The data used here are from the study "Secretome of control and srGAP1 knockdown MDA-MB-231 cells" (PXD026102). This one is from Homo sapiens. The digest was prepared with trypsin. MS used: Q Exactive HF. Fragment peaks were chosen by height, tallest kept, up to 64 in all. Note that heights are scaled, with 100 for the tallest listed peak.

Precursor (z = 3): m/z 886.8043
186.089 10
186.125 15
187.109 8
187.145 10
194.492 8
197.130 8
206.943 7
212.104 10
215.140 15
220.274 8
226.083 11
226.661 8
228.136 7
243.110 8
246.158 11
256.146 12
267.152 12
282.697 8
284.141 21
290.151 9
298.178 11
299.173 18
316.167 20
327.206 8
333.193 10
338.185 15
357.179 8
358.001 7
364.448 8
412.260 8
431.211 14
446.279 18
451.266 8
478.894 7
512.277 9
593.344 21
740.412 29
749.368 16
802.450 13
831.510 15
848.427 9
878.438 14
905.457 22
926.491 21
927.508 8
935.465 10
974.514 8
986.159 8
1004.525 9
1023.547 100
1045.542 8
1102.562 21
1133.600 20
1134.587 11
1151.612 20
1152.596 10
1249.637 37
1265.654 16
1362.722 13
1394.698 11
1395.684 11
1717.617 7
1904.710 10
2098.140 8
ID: [Carbamidomethyl]-FKIIGGEFTTIENQPWFAAIYR
Certainty: 0.70
Next best: none of these 0.30
Explained peaks:
m/z 338.185: y2
m/z 451.266: y3
m/z 593.344: y5
m/z 740.412: y6
m/z 926.491: y7
m/z 1023.547: y8
m/z 512.277: y8(2+)
m/z 1265.654: y10
m/z 1394.698: y11
m/z 333.193: b2
m/z 446.279: b3
m/z 802.450: b7
m/z 1151.612: b10
m/z 316.167: b2-NH3
m/z 1133.600: b10-H2O
m/z 1134.587: b10-NH3
m/z 1152.596: b20-NH3(2+)
m/z 228.136: internal-IGG
m/z 290.151: internal-FAA
m/z 357.179: internal-IEN
m/z 431.211: internal-PWF